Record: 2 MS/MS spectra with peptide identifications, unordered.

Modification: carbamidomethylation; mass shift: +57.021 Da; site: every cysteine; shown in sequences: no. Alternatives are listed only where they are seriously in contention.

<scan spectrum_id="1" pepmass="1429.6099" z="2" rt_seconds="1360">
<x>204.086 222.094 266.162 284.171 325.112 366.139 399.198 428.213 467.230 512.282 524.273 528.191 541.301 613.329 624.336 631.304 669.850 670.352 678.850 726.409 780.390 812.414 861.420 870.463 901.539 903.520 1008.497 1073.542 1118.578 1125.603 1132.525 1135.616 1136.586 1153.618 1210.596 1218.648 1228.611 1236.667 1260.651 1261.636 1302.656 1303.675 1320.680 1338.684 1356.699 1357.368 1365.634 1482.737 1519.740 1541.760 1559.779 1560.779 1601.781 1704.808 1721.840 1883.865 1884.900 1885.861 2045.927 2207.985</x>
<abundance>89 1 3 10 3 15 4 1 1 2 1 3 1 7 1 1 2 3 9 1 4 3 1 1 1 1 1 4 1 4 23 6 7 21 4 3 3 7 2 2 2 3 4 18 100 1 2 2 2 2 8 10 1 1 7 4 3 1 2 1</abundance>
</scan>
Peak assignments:
* 284.171 = y(2) +HK
* 399.198 = y(3) +D
* 512.282 = y(4) +L
* 613.329 = y(5) +T
* 726.409 = y(6) +I
* 428.213 = b(4)
* 541.301 = b(5) +I
* 870.463 = b(8) +TLD
* 266.162 = y(2)-H2O
* 524.273 = b(5)-NH3
* 624.336 = b(6)-H2O
* 204.086 = ox HexNAc
* 366.139 = ox HexHexNAc
* 528.191 = ox Hex2HexNAc
* 678.850 = Y1++
* 780.390 = Y2++
* 861.420 = Y3++
* 1153.618 = Y0
* 1356.699 = Y1
* 1559.779 = Y2
* 1721.840 = Y3
* 2045.927 = Y5
* 1560.779 = Y2 iso1
Peptide: EAIN[+1702.5813]ITLDHK as its M+2 isotope (confidence 90%)
Calculated mass: 2855.1952 Da; Stretches of unproven order: E1-N4, H9-K10

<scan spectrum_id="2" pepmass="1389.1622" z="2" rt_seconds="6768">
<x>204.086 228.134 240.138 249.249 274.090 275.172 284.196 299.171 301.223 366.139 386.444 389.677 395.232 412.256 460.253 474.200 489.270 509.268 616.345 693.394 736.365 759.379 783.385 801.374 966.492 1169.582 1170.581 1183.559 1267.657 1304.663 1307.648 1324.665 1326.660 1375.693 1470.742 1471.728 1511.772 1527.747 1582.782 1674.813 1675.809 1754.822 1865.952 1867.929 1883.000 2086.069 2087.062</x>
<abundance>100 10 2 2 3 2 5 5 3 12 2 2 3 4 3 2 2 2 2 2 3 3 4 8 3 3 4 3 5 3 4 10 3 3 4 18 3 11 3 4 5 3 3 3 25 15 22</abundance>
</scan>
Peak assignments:
* 395.232 = y(3) +FTK
* 509.268 = y(4) +N
* 693.394 = y(6) +IA
* 966.492 = y(8) +SW
* 1170.581 = y(10) +GF
* 1267.657 = y(11) +P
* 1324.665 = y(12) +G
* 1471.728 = y(13) +F
* 736.365 = y(13)++
* 284.196 = b(3) +IAV
* 412.256 = b(4) +Q
* 616.345 = b(6) +FG
* 1307.648 = y(12)-NH3
* 1582.782 = y(14)-NH3
* 1470.742 = b(14)-H2O
* 204.086 = ox HexNAc
* 366.139 = ox HexHexNAc
* 1883.000 = Y0
* 2086.069 = Y1
* 228.134 = int. VQ
* 299.171 = int. AVQ
* 2087.062 = Y1 iso1
Peptide: IAVQFGPGFSWIAN[+892.3172]FTK as its M+2 isotope (confidence 90%)
Calculated mass: 2774.2950 Da; Stretches of unproven order: I1-V3, G8-F9, S10-W11, I12-A13, F15-K17

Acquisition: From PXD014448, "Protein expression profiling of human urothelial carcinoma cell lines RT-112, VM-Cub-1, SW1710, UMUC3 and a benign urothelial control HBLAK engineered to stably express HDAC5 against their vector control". The sample was prepared from Homo sapiens. The sample: strain: SW1710; material: cultured cells; genotype: HDAC5 overexpression (lentiviral); health: urothelial carcinoma; medium: DMEM GlutaMAX with 10% fetal calf serum. Enzyme used for proteolysis: trypsin. The instrument in this experiment was Q Exactive; ions were fragmented by HCD.